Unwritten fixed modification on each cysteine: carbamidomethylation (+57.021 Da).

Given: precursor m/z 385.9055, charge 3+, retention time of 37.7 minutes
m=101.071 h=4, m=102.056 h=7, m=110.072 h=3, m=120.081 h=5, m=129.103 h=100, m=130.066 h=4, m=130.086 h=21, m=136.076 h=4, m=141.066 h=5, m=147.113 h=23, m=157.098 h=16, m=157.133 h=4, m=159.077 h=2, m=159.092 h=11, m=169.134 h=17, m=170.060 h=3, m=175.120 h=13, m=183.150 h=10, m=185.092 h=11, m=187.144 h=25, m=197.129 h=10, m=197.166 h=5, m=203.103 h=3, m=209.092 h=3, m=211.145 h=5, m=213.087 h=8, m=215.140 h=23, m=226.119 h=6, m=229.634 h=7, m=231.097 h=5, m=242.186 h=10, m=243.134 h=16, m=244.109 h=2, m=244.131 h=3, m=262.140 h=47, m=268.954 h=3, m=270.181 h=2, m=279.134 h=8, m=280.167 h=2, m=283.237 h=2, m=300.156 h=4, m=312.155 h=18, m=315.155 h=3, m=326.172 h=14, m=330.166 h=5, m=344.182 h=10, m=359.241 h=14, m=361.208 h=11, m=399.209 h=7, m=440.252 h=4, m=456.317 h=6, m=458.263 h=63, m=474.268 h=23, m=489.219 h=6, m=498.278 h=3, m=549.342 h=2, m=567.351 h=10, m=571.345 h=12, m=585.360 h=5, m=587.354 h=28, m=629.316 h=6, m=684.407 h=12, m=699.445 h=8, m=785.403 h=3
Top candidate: IETLKIPVDK
Assignment confidence: 99%
Chemical formula: C53H94N12O16
Calculated monoisotopic mass: 1154.6911 Da
Mass error: +3.1 ppm
Bond coverage: 8 of 9
From protein: Polyribonucleotide nucleotidyltransferase (pnp, A0AA87NT67)
Residues: 553-562
Measured neutral mass: 1154.695 Da
Ion assignments:
- 102.056: E immonium
- 129.103: y1-H2O
- 130.086: y1-NH3
- 147.113: y1
- 215.140: a2
- 229.634: y4²⁺
- 243.134: b2
- 244.131: y2-H2O
- 262.140: y2
- 312.155: internal-PVD
- 326.172: b3-H2O
- 344.182: b3
- 361.208: y3
- 440.252: y4-H2O
- 456.317: internal-TLKI
- 458.263: y4
- 567.351: b5-H2O
- 571.345: y5
- 585.360: b5
- 699.445: y6
Probably co-isolated: SPLDAIR (2+), giving y1 175.120, b2 185.092, y3 359.241, y4 474.268, y5 587.354, y6 684.407

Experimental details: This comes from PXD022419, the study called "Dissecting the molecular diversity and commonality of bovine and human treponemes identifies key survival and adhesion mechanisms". Proteolysis: trypsin. What were the spectra measured on? Q Exactive.